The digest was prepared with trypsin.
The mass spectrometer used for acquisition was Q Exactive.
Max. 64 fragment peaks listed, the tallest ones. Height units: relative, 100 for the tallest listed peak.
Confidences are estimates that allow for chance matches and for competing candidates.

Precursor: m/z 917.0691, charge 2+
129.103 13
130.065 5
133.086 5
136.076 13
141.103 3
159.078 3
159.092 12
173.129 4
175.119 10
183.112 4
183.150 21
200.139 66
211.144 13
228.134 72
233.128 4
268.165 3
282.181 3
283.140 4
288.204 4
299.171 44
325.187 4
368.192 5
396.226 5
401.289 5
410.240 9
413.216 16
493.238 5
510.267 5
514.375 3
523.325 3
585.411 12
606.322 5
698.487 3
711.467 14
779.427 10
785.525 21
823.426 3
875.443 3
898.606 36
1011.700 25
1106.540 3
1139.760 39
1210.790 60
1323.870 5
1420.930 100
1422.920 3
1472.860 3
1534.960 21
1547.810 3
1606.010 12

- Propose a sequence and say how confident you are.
    NIANPIAQILSLALLLR, probability 0.99

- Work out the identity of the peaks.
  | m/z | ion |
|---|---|
| 175.119 | y1 |
| 288.204 | y2 |
| 401.289 | y3 |
| 514.375 | y4 |
| 585.411 | y5 |
| 698.487 | y6 |
| 785.525 | y7 |
| 898.606 | y8 |
| 1011.700 | y9 |
| 1139.760 | y10 |
| 1210.790 | y11 |
| 1323.870 | y12 |
| 1420.930 | y13 |
| 1534.960 | y14 |
| 1606.010 | y15 |
| 228.134 | b2 |
| 299.171 | b3 |
| 413.216 | b4 |
| 510.267 | b5 |
| 493.238 | b5-NH3 |
| 606.322 | b6-NH3 |
| 200.139 | a2 |
| 183.150 | int. PI-CO |
| 211.144 | int. PI |
| 282.181 | int. PIA |
| 283.140 | int. ANP |
| 325.187 | int. NPI |
| 396.226 | int. IANP |
| 410.240 | int. PIAQ |
| 523.325 | int. PIAQI |

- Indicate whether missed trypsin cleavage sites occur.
  No missed cleavages.

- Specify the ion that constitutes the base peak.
  The ion observed at m/z 1420.930 is y13. It represents the last 13 residues (PIAQILSLALLLR), charge 1+.